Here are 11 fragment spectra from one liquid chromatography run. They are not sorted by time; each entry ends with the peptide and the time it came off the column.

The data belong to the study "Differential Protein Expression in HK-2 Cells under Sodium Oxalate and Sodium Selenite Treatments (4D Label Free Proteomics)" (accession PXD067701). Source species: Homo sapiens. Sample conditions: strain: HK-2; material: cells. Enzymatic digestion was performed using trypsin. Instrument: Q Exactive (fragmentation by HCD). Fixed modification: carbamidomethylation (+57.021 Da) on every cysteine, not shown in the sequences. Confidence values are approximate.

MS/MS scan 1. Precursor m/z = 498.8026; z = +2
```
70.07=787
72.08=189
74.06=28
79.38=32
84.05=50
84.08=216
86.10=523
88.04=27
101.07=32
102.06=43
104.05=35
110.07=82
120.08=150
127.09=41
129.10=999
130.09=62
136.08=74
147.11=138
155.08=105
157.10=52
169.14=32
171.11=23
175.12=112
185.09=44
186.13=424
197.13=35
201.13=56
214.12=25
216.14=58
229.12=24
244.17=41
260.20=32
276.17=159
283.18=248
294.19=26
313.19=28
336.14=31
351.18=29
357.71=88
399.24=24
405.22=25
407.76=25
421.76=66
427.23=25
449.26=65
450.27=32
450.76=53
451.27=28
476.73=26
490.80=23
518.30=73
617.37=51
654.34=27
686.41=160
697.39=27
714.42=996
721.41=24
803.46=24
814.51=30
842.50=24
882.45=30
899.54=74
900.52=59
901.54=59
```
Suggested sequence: PGKPVLETR
Certainty: 99%
Peak identities:
* 70.07 = P immonium
* 72.08 = V immonium
* 74.06 = T immonium
* 84.05 = E-H2O immonium
* 84.08 = K-NH3 immonium
* 86.10 = L/I immonium
* 102.06 = E immonium
* 127.09 = a2
* 155.08 = b2
* 169.14 = internal-PV-CO
* 175.12 = y1
* 186.13 = internal-GK
* 197.13 = internal-PV
* 276.17 = y2
* 283.18 = b3
* 357.71 = y6++
* 405.22 = y3
* 421.76 = y7++
* 450.27 = y8++
* 518.30 = y4
* 617.37 = y5
* 697.39 = y6-NH3
* 714.42 = y6
* 899.54 = y8
Eluted at 25.1 min

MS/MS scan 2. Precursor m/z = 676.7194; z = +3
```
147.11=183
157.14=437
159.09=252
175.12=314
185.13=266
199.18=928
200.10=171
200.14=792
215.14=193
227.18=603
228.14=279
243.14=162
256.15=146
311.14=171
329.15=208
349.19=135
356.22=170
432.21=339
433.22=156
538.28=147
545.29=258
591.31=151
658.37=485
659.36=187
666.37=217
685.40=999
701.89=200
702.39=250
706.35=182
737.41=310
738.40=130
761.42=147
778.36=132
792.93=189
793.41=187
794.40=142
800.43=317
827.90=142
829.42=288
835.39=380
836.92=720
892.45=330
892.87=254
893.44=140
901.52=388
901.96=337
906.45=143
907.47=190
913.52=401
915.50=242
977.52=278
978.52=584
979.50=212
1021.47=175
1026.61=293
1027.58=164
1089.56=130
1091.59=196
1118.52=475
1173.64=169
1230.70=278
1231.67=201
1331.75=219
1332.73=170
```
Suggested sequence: LLEAQAATGFLLDPVKGER
Certainty: 99%
Peak identities:
* 175.12 = y1
* 199.18 = a2
* 227.18 = b2
* 311.14 = internal-EAQ-H2O
* 329.15 = internal-EAQ
* 356.22 = b3
* 666.37 = y12++
* 685.40 = y6
* 701.89 = y13++
* 702.39 = y13++ isotope
* 737.41 = y14++
* 792.93 = y15-NH3++
* 800.43 = y7
* 913.52 = y8
* 1026.61 = y9
* 1230.70 = y11
* 1331.75 = y12
Eluted at 90.0 min

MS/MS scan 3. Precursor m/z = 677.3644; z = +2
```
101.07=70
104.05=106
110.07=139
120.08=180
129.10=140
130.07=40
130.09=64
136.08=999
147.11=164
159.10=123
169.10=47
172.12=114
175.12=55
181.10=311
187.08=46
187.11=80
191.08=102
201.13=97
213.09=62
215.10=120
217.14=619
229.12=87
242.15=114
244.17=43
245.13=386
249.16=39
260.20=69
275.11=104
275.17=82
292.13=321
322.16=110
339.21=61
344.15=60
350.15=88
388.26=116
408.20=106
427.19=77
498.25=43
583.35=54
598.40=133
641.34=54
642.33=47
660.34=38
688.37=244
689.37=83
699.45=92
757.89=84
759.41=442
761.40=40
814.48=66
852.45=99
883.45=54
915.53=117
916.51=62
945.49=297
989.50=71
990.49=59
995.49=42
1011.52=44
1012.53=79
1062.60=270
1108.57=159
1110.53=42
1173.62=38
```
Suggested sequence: YQFTDTPLQIK
Certainty: 99%
Peak identities:
* 101.07 = Q immonium
* 120.08 = F immonium
* 129.10 = y1-H2O
* 130.09 = y1-NH3
* 136.08 = Y immonium
* 147.11 = y1
* 260.20 = y2
* 275.11 = b2-NH3
* 292.13 = b2
* 339.21 = internal-PLQ
* 388.26 = y3
* 598.40 = y5
* 699.45 = y6
* 814.48 = y7
* 915.53 = y8
* 1062.60 = y9
* 1173.62 = y10-NH3
Eluted at 59.5 min

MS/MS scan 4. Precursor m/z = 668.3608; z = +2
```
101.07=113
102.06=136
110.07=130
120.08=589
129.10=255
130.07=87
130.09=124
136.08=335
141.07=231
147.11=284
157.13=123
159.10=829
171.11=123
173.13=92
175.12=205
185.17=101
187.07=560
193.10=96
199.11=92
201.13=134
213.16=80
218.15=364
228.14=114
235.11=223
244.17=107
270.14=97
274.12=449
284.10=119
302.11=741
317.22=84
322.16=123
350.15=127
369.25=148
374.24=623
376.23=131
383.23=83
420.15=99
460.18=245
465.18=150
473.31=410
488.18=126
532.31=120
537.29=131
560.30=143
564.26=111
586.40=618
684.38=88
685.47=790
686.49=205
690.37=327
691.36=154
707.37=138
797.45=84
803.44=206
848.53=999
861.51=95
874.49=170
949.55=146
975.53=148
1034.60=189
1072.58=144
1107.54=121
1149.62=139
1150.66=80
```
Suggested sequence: GEDWYVLVGVAK
Certainty: 99%
Peak identities:
* 102.06 = E immonium
* 129.10 = y1-H2O
* 130.09 = y1-NH3
* 136.08 = Y immonium
* 147.11 = y1
* 187.07 = b2
* 201.13 = y2-NH3
* 218.15 = y2
* 228.14 = internal-GVA
* 317.22 = y3
* 369.25 = internal-VLVG
* 374.24 = y4
* 376.23 = internal-YVL
* 460.18 = a4
* 465.18 = internal-DWY
* 473.31 = y5
* 488.18 = b4
* 586.40 = y6
* 685.47 = y7
* 848.53 = y8
Eluted at 90.3 min

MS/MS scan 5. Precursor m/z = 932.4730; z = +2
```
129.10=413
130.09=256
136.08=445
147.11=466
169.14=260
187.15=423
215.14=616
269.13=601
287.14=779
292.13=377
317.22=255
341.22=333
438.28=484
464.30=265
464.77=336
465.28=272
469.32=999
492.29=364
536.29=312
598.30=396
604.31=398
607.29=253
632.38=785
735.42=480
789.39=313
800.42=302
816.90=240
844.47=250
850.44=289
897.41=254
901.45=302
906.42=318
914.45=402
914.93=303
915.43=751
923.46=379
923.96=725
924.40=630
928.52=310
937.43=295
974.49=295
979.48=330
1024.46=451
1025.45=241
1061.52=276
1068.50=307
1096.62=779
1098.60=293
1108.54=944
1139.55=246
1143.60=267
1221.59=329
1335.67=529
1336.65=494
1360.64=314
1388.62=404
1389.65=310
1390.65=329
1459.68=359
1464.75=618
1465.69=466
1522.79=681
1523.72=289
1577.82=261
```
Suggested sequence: GTQIENIEEDFRDGLK
Certainty: 99%
Peak identities:
* 129.10 = y1-H2O
* 130.09 = y1-NH3
* 147.11 = y1
* 269.13 = b3-H2O
* 287.14 = b3
* 317.22 = y3
* 735.42 = y6
* 789.39 = y13++
* 850.44 = y7
* 923.46 = precursor-H2O++
* 923.96 = precursor-NH3++
* 979.48 = y8
* 1108.54 = y9
* 1221.59 = y10
* 1335.67 = y11
Eluted at 67.5 min

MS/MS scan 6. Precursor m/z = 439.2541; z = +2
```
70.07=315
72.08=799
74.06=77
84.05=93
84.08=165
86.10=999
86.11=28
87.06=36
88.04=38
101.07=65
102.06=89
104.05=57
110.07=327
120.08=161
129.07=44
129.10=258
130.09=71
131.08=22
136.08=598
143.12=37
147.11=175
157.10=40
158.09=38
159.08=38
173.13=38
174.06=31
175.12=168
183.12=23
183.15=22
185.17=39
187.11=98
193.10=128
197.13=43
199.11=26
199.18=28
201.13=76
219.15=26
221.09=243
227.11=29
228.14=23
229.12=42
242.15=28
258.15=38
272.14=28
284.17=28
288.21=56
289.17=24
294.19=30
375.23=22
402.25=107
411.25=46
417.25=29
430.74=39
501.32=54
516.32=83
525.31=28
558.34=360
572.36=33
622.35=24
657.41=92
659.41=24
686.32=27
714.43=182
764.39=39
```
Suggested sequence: YGVGVLNR
Certainty: 99%
Peak identities:
* 72.08 = V immonium
* 86.10 = L/I immonium
* 87.06 = N immonium
* 129.10 = internal-GV-CO
* 136.08 = Y immonium
* 157.10 = internal-GV
* 158.09 = y1-NH3
* 175.12 = y1
* 193.10 = a2
* 221.09 = b2
* 228.14 = internal-LN
* 289.17 = y2
* 402.25 = y3
* 430.74 = precursor-NH3++
* 501.32 = y4
* 558.34 = y5
* 657.41 = y6
* 714.43 = y7
Eluted at 23.6 min

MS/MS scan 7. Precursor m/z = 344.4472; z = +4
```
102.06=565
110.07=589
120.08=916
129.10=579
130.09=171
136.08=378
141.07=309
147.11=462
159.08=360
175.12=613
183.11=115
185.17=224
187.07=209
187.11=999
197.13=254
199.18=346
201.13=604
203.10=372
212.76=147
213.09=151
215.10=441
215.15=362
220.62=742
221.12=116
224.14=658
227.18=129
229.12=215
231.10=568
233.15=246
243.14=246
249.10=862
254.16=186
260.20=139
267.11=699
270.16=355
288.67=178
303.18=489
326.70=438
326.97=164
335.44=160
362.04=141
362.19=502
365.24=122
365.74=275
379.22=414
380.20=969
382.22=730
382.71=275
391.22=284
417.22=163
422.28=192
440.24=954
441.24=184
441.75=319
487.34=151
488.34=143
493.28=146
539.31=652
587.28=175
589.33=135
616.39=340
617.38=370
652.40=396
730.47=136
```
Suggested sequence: EHLITELVHQR
Certainty: 99%
Peak identities:
* 102.06 = a1
* 110.07 = H immonium
* 175.12 = y1
* 199.18 = internal-LI-CO
* 203.10 = internal-TE-CO
* 213.09 = internal-TE-H2O
* 220.62 = y3++
* 227.18 = internal-LI
* 231.10 = internal-TE
* 243.14 = internal-EL
* 249.10 = b2-H2O
* 267.11 = b2
* 270.16 = y4++
* 288.67 = b5-H2O++
* 303.18 = y2
* 326.70 = y5++
* 362.19 = b6++
* 380.20 = b3
* 382.22 = y6-H2O++
* 382.71 = y6-NH3++
* 391.22 = y6++
* 440.24 = y3
* 441.75 = y7++
* 493.28 = b4
* 539.31 = y4
* 652.40 = y5
Eluted at 23.5 min

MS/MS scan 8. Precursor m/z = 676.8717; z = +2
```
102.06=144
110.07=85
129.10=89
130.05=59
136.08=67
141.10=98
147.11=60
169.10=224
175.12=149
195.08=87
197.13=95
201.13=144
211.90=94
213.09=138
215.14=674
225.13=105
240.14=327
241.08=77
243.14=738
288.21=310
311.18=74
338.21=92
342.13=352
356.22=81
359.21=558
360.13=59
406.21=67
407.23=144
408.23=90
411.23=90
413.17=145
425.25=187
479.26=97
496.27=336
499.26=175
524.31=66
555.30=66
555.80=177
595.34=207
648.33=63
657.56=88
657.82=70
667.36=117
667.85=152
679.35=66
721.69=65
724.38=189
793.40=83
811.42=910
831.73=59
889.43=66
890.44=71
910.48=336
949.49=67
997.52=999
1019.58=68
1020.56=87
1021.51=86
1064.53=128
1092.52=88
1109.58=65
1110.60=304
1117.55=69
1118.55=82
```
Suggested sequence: ELISVSEVHPSR
Certainty: 99%
Peak identities:
* 102.06 = a1
* 110.07 = H immonium
* 175.12 = y1
* 201.13 = internal-IS
* 215.14 = a2
* 225.13 = b2-H2O
* 243.14 = b2
* 338.21 = b3-H2O
* 356.22 = b3
* 359.21 = y3
* 406.21 = y7++
* 425.25 = b4-H2O
* 496.27 = y4
* 499.26 = y9++
* 524.31 = b5-H2O
* 555.80 = y10++
* 595.34 = y5
* 724.38 = y6
* 793.40 = y7-H2O
* 811.42 = y7
* 910.48 = y8
* 997.52 = y9
* 1110.60 = y10
Eluted at 24.8 min

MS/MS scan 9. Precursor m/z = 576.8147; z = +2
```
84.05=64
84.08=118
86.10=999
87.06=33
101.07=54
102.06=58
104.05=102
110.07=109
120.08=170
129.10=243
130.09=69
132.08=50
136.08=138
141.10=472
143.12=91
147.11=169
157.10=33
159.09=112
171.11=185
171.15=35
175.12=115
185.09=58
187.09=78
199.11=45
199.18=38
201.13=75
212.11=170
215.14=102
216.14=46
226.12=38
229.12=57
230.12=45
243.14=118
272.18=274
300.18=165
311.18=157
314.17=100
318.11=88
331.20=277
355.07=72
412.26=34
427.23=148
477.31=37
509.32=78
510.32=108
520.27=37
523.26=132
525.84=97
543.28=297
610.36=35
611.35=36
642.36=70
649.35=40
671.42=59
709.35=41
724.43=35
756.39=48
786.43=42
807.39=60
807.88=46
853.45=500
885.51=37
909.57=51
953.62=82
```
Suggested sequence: IWPNVPDPSK
Certainty: 99%
Peak identities:
* 84.08 = K-NH3 immonium
* 86.10 = L/I immonium
* 87.06 = N immonium
* 129.10 = y1-H2O
* 130.09 = y1-NH3
* 147.11 = y1
* 157.10 = internal-PS-CO
* 159.09 = W immonium
* 185.09 = internal-PS
* 212.11 = internal-PN
* 272.18 = a2
* 300.18 = b2
* 311.18 = internal-PNV
* 314.17 = y3-NH3
* 331.20 = y3
* 427.23 = y8++
* 520.27 = y9++
* 523.26 = internal-PNVPD
* 543.28 = y5
* 642.36 = y6
* 756.39 = y7
* 853.45 = y8
Eluted at 40.3 min

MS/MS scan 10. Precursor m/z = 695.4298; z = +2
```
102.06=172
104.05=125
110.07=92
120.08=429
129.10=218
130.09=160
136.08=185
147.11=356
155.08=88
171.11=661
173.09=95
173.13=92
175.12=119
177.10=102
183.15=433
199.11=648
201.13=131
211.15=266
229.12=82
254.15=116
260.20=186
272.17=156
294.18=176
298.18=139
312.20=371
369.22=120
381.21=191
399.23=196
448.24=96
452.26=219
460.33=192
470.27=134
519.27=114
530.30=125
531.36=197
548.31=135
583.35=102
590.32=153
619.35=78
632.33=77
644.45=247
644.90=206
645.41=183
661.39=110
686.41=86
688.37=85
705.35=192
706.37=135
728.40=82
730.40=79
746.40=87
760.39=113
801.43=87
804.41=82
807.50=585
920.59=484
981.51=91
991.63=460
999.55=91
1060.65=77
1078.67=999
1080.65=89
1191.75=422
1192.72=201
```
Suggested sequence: TPLSALYLASLIK
Certainty: 99%
Peak identities:
* 129.10 = y1-H2O
* 130.09 = y1-NH3
* 136.08 = Y immonium
* 147.11 = y1
* 171.11 = a2
* 173.13 = internal-LS-CO
* 183.15 = internal-PL-CO
* 199.11 = b2
* 201.13 = internal-LS
* 211.15 = internal-PL
* 260.20 = y2
* 294.18 = b3-H2O
* 298.18 = internal-PLS
* 312.20 = b3
* 369.22 = internal-PLSA
* 381.21 = b4-H2O
* 399.23 = b4
* 452.26 = b5-H2O
* 460.33 = y4
* 470.27 = b5
* 531.36 = y5
* 583.35 = b6
* 644.45 = y6
* 644.90 = y12++
* 686.41 = precursor-H2O++
* 728.40 = b7-H2O
* 807.50 = y7
* 920.59 = y8
* 991.63 = y9
* 999.55 = b10-H2O
* 1060.65 = y10-H2O
* 1078.67 = y10
* 1191.75 = y11
Eluted at 138.0 min

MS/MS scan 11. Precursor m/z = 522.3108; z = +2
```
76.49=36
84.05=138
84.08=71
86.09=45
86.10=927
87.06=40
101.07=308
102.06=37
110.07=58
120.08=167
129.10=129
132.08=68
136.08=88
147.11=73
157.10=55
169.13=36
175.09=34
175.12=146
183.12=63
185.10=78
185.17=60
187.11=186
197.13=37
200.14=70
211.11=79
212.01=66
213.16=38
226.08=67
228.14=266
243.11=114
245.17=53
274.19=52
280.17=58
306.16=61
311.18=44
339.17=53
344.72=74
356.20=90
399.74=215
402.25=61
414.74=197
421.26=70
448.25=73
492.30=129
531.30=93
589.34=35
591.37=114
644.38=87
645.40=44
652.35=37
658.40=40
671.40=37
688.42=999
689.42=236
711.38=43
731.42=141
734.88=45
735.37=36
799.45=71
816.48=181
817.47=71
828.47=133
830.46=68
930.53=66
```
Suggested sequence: INQPVAFVR
Certainty: 99%
Peak identities:
* 84.05 = Q-NH3 immonium
* 86.10 = L/I immonium
* 87.06 = N immonium
* 101.07 = Q immonium
* 120.08 = F immonium
* 169.13 = internal-PV-CO
* 175.12 = y1
* 197.13 = internal-PV
* 200.14 = a2
* 211.11 = b2-NH3
* 228.14 = b2
* 274.19 = y2
* 339.17 = b3-NH3
* 344.72 = y6++
* 356.20 = b3
* 421.26 = y3
* 492.30 = y4
* 591.37 = y5
* 671.40 = y6-NH3
* 688.42 = y6
* 799.45 = y7-NH3
* 816.48 = y7
* 930.53 = y8
Eluted at 31.4 min